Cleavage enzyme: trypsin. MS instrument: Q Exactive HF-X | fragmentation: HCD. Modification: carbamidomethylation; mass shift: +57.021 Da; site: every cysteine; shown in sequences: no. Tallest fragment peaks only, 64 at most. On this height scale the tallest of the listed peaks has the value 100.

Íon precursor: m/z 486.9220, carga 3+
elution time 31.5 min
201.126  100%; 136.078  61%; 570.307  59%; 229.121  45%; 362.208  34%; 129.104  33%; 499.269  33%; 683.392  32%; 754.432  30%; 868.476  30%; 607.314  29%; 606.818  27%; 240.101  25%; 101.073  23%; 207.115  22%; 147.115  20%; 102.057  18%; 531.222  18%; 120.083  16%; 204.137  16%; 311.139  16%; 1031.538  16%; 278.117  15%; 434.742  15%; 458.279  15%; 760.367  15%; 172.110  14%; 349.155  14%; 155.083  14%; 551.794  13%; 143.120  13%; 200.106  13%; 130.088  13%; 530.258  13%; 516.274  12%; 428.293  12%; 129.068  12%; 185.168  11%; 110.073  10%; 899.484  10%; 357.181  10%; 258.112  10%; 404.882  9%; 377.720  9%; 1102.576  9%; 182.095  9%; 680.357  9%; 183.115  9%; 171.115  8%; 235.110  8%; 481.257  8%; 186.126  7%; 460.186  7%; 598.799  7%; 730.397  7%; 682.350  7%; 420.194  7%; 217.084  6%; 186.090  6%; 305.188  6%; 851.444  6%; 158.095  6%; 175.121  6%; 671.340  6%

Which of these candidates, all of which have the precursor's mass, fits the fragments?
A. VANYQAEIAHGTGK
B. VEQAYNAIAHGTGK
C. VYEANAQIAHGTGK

B, i.e. VEQAYNAIAHGTGK. A count of matched b and y ions gives 8 for A, 17 for B and 8 for C.

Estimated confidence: very high
Fragment annotation:
- a2, 201.126
- Y immonium, 136.078
- y6, 570.307
- b2, 229.121
- y4, 362.208
- y1-H2O, 129.104
- y5, 499.269
- y7, 683.392
- y8, 754.432
- y9, 868.476
- y12-NH3++, 607.314
- y12-H2O++, 606.818
- int(EQ-H2O), 240.101
- Q immonium, 101.073
- int(AY-CO), 207.115
- y1, 147.115
- E immonium, 102.057
- y2, 204.137
- y10, 1031.538
- int(YN), 278.117
- y9++, 434.742
- int(QA-CO), 172.110
- int(AYN), 349.155
- y11++, 551.794
- int(QA), 200.106
- y1-NH3, 130.088
- y10++, 516.274
- H immonium, 110.073
- b3, 357.181
- int(EQ), 258.112
- y8++, 377.720
- y11, 1102.576
- int(AY), 235.110
- y5-H2O, 481.257
- y2-H2O, 186.126
- int(AYNA), 420.194
- int(NA), 186.090
- y3, 305.188
- y9-NH3, 851.444
- int(NA-CO), 158.095
- y13-H2O++, 671.340